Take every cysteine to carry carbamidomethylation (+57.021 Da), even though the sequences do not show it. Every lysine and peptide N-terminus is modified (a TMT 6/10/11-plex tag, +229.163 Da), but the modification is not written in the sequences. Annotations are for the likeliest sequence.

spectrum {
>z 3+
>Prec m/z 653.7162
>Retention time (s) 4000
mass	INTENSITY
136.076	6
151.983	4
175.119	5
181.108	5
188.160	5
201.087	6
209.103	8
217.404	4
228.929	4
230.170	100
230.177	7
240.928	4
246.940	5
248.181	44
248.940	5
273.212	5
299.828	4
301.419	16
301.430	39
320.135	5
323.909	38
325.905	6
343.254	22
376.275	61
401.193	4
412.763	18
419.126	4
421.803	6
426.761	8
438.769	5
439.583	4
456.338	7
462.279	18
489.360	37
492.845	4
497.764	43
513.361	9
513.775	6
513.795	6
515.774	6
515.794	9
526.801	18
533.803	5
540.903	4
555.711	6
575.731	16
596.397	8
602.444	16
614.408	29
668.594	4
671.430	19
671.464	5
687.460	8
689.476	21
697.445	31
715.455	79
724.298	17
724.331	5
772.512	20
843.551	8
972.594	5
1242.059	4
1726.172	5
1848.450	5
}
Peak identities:
- 230.170: whole tag
- 343.254: b1
- 376.275: y1
- 426.761: b6++
- 456.338: b2
- 462.279: b7++
- 489.360: y2
- 513.361: b3
- 526.801: b8++
- 596.397: b4-H2O
- 602.444: y3
- 614.408: b4
- 671.464: y4-H2O
- 687.460: a5
- 689.476: y4
- 697.445: b5-H2O
- 715.455: b5
- 772.512: y5-CH4SO
- 843.551: y6-CH4SO
- 972.594: y7-CH4SO
Rank 1: LLGTTHAEAM[Oxidation]SILK
Confidence in the match: confident, 99%
Lower-ranked matches: n/a
Mods: oxidation on M10
Chemical formula: C81[13C]8H153N19[15N]2O25S
Matched intensity: 54%
Bond coverage: 12 of 13
From protein: Glutamate receptor-interacting protein 1 (Grip1, Q925T6)
Neutral mass: 1958.127 Da

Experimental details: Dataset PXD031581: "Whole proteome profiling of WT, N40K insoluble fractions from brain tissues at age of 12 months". Sample origin: Mus musculus. Digestion of the proteins employed trypsin. Fragment spectra were generated by HCD and measured on Q Exactive HF.